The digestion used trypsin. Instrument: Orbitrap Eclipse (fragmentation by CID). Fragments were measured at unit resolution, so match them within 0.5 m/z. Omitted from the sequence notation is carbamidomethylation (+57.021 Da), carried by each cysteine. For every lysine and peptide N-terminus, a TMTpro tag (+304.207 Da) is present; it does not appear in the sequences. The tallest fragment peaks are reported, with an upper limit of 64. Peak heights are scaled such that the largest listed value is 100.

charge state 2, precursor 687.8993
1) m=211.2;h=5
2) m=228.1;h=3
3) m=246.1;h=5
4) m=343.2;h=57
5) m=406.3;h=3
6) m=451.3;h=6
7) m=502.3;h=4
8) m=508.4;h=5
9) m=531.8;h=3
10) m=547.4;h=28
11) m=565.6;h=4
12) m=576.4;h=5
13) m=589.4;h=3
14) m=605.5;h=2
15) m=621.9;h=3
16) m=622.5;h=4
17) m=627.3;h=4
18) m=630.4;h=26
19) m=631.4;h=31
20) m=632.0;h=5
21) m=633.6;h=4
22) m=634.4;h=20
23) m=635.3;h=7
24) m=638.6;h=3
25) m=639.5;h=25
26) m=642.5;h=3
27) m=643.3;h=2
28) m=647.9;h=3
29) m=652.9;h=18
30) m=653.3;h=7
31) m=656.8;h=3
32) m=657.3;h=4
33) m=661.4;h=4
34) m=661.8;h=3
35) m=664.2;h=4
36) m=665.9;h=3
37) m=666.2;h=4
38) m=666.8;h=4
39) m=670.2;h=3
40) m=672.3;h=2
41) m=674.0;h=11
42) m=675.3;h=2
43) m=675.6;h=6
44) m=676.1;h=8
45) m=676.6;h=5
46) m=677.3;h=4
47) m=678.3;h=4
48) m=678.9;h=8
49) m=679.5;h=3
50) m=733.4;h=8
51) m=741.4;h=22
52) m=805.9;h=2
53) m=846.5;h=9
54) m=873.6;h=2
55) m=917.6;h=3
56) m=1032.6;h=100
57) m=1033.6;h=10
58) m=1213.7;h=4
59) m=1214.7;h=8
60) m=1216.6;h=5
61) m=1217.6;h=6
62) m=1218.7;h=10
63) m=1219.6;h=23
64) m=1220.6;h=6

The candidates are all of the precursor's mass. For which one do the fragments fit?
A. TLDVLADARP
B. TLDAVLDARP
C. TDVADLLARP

Result: A, TLDVLADARP. Matched fragment ions of the b and y series: 10 for A, 8 for B and 4 for C.

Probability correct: 0.99
Assignments:
* 343.2 = y3
* 406.3 = b1
* 630.4 = b9++
* 634.4 = b3
* 635.3 = b3 iso1
* 642.5 = y6
* 678.9 = p-H2O++
* 733.4 = b4
* 741.4 = y7
* 846.5 = b5
* 917.6 = b6
* 1032.6 = b7
* 1033.6 = b7 iso1